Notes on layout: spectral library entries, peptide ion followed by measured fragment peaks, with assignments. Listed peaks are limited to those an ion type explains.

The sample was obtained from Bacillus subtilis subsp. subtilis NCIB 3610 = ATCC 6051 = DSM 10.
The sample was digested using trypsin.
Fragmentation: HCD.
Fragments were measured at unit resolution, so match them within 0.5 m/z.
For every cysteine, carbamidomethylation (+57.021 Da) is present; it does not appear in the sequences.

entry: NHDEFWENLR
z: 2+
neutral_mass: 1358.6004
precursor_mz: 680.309
peaks:
  - [252.17, 1000, "b2"]
  - [270.24, 298, "y2-H2O"]
  - [271.21, 300, "y2-NH3"]
  - [402.25, 368, "y3"]
  - [531.21, 445, "y4"]
  - [623.28, 394, "y9++"]
  - [671.58, 801, "prec-H2O++"]
  - [717.30, 516, "y5"]
  - [864.31, 433, "y6"]
  - [993.37, 703, "y7"]
  - [1108.48, 860, "y8"]
  - [1109.50, 486, "y8 isotope"]
Assignment confidence: 0.99

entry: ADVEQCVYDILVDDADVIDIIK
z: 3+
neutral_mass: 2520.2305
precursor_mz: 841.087
peaks:
  - [260.15, 358, "y2"]
  - [286.14, 194, "b3"]
  - [373.22, 297, "y3"]
  - [415.14, 225, "b4"]
  - [488.19, 512, "y4"]
  - [489.31, 170, "y4 isotope"]
  - [540.80, 149, "b9++"]
  - [543.14, 221, "b5"]
  - [597.33, 173, "b10++"]
  - [601.23, 289, "y5"]
  - [700.33, 211, "y6"]
  - [703.14, 249, "b6 or b12++"]
  - [802.29, 400, "b7"]
  - [803.27, 145, "b7 isotope"]
  - [815.38, 420, "y7"]
  - [816.34, 241, "y7 isotope"]
  - [886.41, 235, "y8"]
  - [1001.51, 311, "y9"]
  - [1080.38, 518, "b9"]
  - [1081.38, 393, "b9 isotope"]
  - [1116.49, 1000, "y10"]
  - [1117.55, 757, "y10 isotope"]
  - [1193.49, 366, "b10"]
  - [1194.54, 302, "b10 isotope"]
Assignment confidence: 0.99

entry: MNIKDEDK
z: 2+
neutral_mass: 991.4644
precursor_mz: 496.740
peaks:
  - [244.15, 211, "b4++ or y2-H2O"]
  - [246.06, 1000, "b2"]
  - [262.13, 363, "y2"]
  - [359.21, 185, "b3"]
  - [373.18, 211, "y3-H2O"]
  - [431.19, 275, "y7++"]
  - [469.27, 441, "b4-H2O"]
  - [506.19, 308, "y4"]
  - [602.23, 186, "b5"]
  - [731.25, 184, "b6"]
  - [747.22, 512, "y6"]
  - [748.24, 306, "y6 isotope"]
  - [861.38, 410, "y7"]
Assignment confidence: 0.99

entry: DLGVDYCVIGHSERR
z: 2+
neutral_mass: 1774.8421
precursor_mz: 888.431
peaks:
  - [201.01, 135, "a2"]
  - [229.16, 101, "b2"]
  - [286.15, 189, "b3"]
  - [313.25, 33, "y2-H2O"]
  - [314.19, 43, "y2-NH3"]
  - [331.24, 143, "y2"]
  - [357.21, 39, "a4"]
  - [385.11, 50, "b4"]
  - [500.18, 32, "b5"]
  - [530.25, 57, "y4-NH3"]
  - [547.17, 32, "y4"]
  - [557.19, 57, "y9++"]
  - [638.90, 1000, "y10++"]
  - [663.11, 31, "b6"]
  - [667.20, 40, "y5-NH3"]
  - [696.36, 48, "y11++"]
  - [724.27, 173, "y6-NH3"]
  - [725.33, 32, "y6-NH3 isotope"]
  - [741.27, 58, "y6"]
  - [774.33, 53, "y13++"]
  - [831.08, 679, "y14++"]
  - [837.28, 89, "y7-NH3"]
  - [936.37, 54, "y8-NH3"]
  - [1096.47, 62, "y9-NH3"]
Assignment confidence: 0.99

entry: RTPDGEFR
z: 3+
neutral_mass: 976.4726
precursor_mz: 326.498
peaks:
  - [230.14, 328, "a2"]
  - [258.14, 1000, "b2"]
  - [305.11, 165, "y2-NH3"]
  - [322.17, 984, "y2"]
  - [433.20, 140, "y3-H2O"]
  - [451.20, 82, "y3"]
  - [470.17, 178, "b4"]
  - [490.15, 70, "y4-H2O"]
  - [508.16, 318, "y4"]
  - [527.20, 121, "b5"]
  - [623.17, 85, "y5"]
Assignment confidence: 0.98

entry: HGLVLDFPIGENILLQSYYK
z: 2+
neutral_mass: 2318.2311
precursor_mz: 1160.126
peaks:
  - [308.21, 782, "b3"]
  - [310.14, 361, "y2"]
  - [379.25, 296, "a4"]
  - [407.26, 935, "b4"]
  - [408.20, 309, "b4 isotope"]
  - [473.13, 237, "y3"]
  - [502.13, 279, "b5-H2O"]
  - [520.22, 427, "b5"]
  - [560.10, 591, "y4"]
  - [561.06, 213, "y4 isotope"]
  - [617.30, 321, "b6-H2O"]
  - [635.30, 1000, "b6"]
  - [688.20, 209, "y5"]
  - [754.32, 351, "a7"]
  - [782.28, 560, "b7"]
  - [801.22, 340, "y6"]
  - [816.34, 202, "b15++"]
  - [914.38, 205, "y7"]
Assignment confidence: 0.99